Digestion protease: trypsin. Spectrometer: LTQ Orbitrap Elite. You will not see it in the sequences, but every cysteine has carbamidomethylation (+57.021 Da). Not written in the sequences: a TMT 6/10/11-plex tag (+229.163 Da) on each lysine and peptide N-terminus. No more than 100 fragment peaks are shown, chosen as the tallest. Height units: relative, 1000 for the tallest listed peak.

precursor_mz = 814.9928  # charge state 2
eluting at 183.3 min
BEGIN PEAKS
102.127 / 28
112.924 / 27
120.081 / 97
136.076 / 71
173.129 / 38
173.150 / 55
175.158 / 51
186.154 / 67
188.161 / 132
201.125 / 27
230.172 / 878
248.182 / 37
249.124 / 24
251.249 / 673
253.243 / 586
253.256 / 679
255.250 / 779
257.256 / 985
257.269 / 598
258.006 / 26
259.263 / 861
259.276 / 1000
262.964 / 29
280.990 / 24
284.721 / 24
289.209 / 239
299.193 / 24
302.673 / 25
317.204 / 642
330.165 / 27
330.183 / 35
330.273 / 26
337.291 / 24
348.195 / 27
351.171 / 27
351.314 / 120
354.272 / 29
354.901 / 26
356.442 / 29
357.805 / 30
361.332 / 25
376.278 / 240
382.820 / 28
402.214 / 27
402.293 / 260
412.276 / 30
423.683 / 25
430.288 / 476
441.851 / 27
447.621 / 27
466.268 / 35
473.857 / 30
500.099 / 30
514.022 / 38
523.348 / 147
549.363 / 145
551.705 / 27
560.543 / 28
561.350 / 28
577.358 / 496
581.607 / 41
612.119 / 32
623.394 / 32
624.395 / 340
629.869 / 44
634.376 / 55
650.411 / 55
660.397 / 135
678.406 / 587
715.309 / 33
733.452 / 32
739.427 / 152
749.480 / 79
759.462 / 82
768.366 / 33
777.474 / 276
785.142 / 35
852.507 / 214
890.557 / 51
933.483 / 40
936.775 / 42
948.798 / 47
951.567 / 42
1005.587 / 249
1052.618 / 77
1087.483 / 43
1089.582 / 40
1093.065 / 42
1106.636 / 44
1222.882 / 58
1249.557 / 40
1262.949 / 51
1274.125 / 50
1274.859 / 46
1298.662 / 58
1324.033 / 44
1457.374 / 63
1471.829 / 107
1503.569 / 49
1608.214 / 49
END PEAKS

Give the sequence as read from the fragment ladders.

The precursor ion (m/z 814.9928, charge 2+) has a neutral mass of 1627.971 Da.

Take water plus a proton (19.018) as the start and read the y series from the C-terminus:
y1 376.278: +357.260 = K(+229.16)
y2 523.348: +147.070 = F
y3 624.395: +101.047 = T
y4 739.427: +115.032 = D
y5 852.507: +113.080 = L/I
y7 1052.618: +200.111 = maybe L/I + S, or T + V; order not shown
Final y -> MH+: 576.36 = unidentified residues

b ladder as read from the N-terminus, with a proton (1.007) as the base:
b1 317.204: +316.197 = S with the terminal +229.16
b2 430.288: +113.084 = L/I
b3 577.358: +147.070 = F
b4 678.406: +101.048 = T
b5 777.474: +99.068 = V
b6 890.557: +113.083 = L/I
b7 1005.587: +115.030 = D
b8 1106.636: +101.049 = T
The gap from the last b ion to the whole peptide (MH+, less water) is 504.33, which corresponds to maybe F + K(+229.16); order not shown

Sequence matched: SLFTVLDTFK (theoretical mass 1627.959 Da). These steps cannot tell L from I.

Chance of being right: 99%
Ions assigned:
120.08 → immonium F
230.17 → whole tag
289.21 → a(1)
317.20 → b(1)
330.17 → internal LDT
330.18 → internal FTV-H2O
348.20 → internal FTV
376.28 → y(1)
402.29 → a(2)
412.28 → b(2)-H2O
430.29 → b(2)
523.35 → y(2)
549.36 → a(3)
577.36 → b(3)
624.40 → y(3)
650.41 → a(4)
660.40 → b(4)-H2O
678.41 → b(4)
739.43 → y(4)
749.48 → a(5)
759.46 → b(5)-H2O
777.47 → b(5)
852.51 → y(5)
890.56 → b(6)
1005.59 → b(7)
1052.62 → y(7)
1106.64 → b(8)